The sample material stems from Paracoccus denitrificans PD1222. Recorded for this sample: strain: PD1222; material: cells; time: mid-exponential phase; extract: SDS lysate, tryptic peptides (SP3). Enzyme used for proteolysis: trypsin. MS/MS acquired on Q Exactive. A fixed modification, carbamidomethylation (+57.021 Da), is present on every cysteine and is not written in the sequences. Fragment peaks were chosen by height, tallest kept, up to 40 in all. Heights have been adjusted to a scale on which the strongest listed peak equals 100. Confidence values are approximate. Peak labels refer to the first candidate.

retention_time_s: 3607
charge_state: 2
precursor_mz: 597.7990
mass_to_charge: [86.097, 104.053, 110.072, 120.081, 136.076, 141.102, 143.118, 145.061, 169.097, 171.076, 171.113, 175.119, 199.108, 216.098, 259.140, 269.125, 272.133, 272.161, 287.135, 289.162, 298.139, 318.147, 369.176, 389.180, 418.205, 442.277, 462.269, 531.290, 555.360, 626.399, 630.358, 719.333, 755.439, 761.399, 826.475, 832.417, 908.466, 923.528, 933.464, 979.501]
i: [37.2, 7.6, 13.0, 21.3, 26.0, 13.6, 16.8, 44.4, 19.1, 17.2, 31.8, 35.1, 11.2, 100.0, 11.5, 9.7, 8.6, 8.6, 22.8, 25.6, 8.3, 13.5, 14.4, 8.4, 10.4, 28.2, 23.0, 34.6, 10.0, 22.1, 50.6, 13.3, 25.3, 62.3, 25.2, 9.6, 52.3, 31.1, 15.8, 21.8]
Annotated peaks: 216.098: b3 | 761.399: y6 | 908.466: y7 | 630.358: y5 | 145.061: b2 | 86.097: immonium L/I | 175.119: y1 | 531.290: y4 | 289.162: y2 | 287.135: b4 | 979.501: y8 | 120.081: immonium F | 259.140: a4 | 418.205: y3 | 269.125: b4-H2O | 272.133: y2-NH3 | 104.053: immonium M
Interpretation: SGAAFMVIENR, confident, 99%
Theoretical neutral mass: 1193.5863 Da
Precursor error: -2.4 ppm
Explained intensity: 58%
Bond coverage: 9 of 10
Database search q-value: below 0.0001
Observed mass: 1193.583 Da